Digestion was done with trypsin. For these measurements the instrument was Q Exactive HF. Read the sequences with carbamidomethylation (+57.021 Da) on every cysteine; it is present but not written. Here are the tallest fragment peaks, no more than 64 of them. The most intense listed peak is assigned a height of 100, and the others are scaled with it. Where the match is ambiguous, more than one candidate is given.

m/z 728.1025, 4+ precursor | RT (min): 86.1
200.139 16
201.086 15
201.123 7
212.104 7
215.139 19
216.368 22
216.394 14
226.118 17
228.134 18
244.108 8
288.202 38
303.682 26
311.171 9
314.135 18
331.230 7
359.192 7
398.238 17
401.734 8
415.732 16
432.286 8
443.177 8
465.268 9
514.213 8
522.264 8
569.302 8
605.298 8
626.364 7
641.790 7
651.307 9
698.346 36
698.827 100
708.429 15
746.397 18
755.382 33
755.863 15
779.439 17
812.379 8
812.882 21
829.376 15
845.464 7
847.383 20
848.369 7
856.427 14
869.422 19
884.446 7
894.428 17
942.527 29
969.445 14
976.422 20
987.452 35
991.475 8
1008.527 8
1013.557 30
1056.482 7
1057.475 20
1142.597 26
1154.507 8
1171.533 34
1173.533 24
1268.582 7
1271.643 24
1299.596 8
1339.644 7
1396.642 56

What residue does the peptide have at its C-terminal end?
R (arginine).

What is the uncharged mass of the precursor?
2908.381 Da = 4 × (m/z − 1.00728).

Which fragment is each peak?
522.264: y4; 651.307: y5 +E; 894.428: y7 +DK; 1057.475: y8 +Y; 1171.533: y9 +N; 1299.596: y10 +Q; 1396.642: y11 +P; 698.827: y11^2+; 812.379: y13^2+ +NL; 569.302: b7; 698.346: b8 +E; 829.376: b9 +M; 987.452: b11 +TG; 1173.533: b12 +W; 1154.507: y9-NH3; 641.790: y10-NH3^2+; 969.445: b11-H2O; 212.104: int GPG; 226.118: int PGA

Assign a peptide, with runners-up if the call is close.
KGTGPGAEMTGWLNLPQNYDKEEFAR (confidence 99%)
Likely interfering peptide: SPEEAYAYLTALK [z=2] - 314.135: b3; 331.230: y3; 443.177: b4; 514.213: b5; 708.429: y6; 942.527: y8; 1013.557: y9; 1142.597: y10; 1271.643: y11